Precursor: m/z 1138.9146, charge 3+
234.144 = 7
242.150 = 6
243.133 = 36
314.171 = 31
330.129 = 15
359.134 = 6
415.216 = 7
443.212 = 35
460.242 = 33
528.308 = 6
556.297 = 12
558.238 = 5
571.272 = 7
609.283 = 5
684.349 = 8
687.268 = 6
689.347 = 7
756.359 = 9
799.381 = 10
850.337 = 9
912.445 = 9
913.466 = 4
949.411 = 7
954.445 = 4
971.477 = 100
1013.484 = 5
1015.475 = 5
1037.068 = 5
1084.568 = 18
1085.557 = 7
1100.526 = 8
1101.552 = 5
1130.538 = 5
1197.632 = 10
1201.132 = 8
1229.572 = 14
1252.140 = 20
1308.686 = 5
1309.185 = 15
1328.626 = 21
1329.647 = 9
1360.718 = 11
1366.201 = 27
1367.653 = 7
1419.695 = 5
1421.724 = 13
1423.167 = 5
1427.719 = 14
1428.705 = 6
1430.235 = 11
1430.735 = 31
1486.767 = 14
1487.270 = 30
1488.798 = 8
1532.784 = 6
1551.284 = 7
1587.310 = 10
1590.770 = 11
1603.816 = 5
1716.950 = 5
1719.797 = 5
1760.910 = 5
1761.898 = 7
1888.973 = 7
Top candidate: IEAELQDICNDVLELLDKYLIPNATQPESK (confidence 99%)
PTMs: none
Chemical formula: C150H244N36O52S
Monoisotopic mass: 3413.7276 Da
Bonds covered: 17 of 29
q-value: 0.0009
Peak annotations: 971.477 y(9); 243.133 b(2); 443.212 b(4); 460.242 y(4); 314.171 b(3); 1430.735 y(25)++ isotope; 1487.270 y(26)++ isotope; 1366.201 y(24)++; 1252.140 y(22)++; 1084.568 y(10); 330.129 EAE internal; 1309.185 y(23)++ isotope; 1486.767 y(26)++; 1421.724 y(25)-NH3++; 556.297 b(5); 1430.235 y(25)++; 1360.718 y(12); 799.381 b(7); 1197.632 y(11); 684.349 b(6); 1100.526 b(19)-H2O++; 1488.798 y(13); 415.216 a(4); 1551.284 y(27)++; 571.272 y(5)-NH3; 234.144 y(2); 689.347 y(6); 242.150 LQ internal; 1015.475 b(9); 1308.686 y(23)++; 1603.816 y(14); 954.445 y(9)-NH3

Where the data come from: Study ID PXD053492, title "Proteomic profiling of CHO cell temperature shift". Sample: Cricetulus griseus. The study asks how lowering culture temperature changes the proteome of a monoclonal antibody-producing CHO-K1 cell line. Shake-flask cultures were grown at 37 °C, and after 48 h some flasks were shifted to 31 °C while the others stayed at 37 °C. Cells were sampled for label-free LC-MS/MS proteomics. Recorded for this sample: strain: CHO-K1 (monoclonal antibody producing); material: cells; medium: SFM-II; treatment: 37 °C (no shift). The protease used was trypsin. Spectra were recorded on Orbitrap Eclipse using HCD fragmentation.